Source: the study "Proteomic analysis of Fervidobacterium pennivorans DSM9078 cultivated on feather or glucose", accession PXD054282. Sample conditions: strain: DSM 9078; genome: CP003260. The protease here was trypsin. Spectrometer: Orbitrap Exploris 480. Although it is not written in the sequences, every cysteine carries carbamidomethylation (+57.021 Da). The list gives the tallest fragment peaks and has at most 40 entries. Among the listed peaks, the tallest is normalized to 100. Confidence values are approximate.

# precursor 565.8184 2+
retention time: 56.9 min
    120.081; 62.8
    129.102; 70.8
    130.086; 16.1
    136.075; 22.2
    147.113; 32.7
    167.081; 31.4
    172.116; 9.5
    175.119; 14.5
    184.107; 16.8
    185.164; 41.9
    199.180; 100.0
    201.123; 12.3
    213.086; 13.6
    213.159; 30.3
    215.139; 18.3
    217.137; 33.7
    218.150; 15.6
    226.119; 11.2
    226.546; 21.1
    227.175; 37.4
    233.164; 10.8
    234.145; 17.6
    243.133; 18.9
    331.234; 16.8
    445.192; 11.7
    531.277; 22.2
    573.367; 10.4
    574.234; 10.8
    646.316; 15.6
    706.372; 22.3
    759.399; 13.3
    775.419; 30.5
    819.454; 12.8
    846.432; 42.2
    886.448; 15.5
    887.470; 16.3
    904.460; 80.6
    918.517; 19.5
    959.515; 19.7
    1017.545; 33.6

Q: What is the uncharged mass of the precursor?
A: Result 1129.622 Da; calc: (m/z − 1.00728) × 2.

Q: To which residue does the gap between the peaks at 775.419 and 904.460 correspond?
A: Observed difference: 129.041. Matching residue: glutamate (E). Residue mass: 129.043.

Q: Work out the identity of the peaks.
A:
147.113 y(1) +K
218.150 y(2) +A
331.234 y(3) +L
775.419 y(7)
904.460 y(8) +E
1017.545 y(9) +L
227.175 b(2) +IL
129.102 y(1)-H2O
130.086 y(1)-NH3
201.123 y(2)-NH3
886.448 y(8)-H2O
199.180 a(2)
445.192 LESD internal

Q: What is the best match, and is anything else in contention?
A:
1. ILESDLELAK 99%